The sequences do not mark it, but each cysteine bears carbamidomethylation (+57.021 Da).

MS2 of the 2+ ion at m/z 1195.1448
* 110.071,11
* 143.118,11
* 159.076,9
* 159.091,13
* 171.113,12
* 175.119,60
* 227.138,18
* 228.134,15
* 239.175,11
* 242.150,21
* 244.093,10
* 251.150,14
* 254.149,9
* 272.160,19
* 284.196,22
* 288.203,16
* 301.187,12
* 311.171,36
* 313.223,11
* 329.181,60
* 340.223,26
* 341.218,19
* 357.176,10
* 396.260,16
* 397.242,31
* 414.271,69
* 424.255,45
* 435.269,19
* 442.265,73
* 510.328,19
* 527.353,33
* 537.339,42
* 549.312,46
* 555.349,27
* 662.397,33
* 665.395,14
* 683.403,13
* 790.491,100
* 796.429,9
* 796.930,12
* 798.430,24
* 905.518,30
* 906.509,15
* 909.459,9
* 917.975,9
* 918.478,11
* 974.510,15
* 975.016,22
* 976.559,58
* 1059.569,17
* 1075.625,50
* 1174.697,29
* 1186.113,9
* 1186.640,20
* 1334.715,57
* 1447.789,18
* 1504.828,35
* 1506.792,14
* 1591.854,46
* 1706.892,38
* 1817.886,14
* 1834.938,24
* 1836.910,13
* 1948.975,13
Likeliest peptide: TGLGLLQDSGLCVVADKLNFIR (prob. 99%)
Calculated mass: 2388.2835 Da | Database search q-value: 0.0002 | From protein: DNA-directed RNA polymerase I subunit RPA2 (POLR1B, Q9H9Y6) | Protein's organism: Homo sapiens | Measured neutral mass: 2388.275 Da | Order taken from the database: T1-G2
Peak identities:
m/z 143.118: internal GL-CO
m/z 159.076: b2
m/z 171.113: internal GL
m/z 175.119: y1
m/z 228.134: internal LN
m/z 242.150: internal LQ
m/z 244.093: internal QD
m/z 254.149: b3-H2O
m/z 272.160: b3
m/z 284.196: internal LGL
m/z 288.203: y2
m/z 301.187: a4
m/z 311.171: b4-H2O
m/z 329.181: b4
m/z 341.218: internal GLGL
m/z 357.176: internal LQD
m/z 414.271: a5
m/z 424.255: b5-H2O
m/z 435.269: y3
m/z 442.265: b5
m/z 527.353: a6
m/z 537.339: b6-H2O
m/z 549.312: y4
m/z 555.349: b6
m/z 662.397: y5
m/z 665.395: b7-H2O
m/z 683.403: b7
m/z 790.491: y6
m/z 796.429: y14++
m/z 796.930: y14++ iso1
m/z 798.430: b8
m/z 905.518: y7
m/z 909.459: y16-NH3++
m/z 917.975: y16++
m/z 918.478: y16++ iso1
m/z 974.510: y17++
m/z 975.016: y17++ iso1
m/z 976.559: y8
m/z 1059.569: y19++
m/z 1075.625: y9
m/z 1174.697: y10
m/z 1186.640: p-NH3++
m/z 1334.715: y11
m/z 1447.789: y12
m/z 1504.828: y13
m/z 1591.854: y14
m/z 1706.892: y15
m/z 1834.938: y16

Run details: Organism: Homo sapiens. The sample: strain: HEK293T; material: nuclear extract pull-down; extract: mononucleosome pull-down, in-gel digest; bait: H2AK119ub1 mononucleosome and unmodified H2A mononucleosome mixed. Protein cleavage by trypsin. The instrument in this experiment was Q Exactive; ions were fragmented by HCD.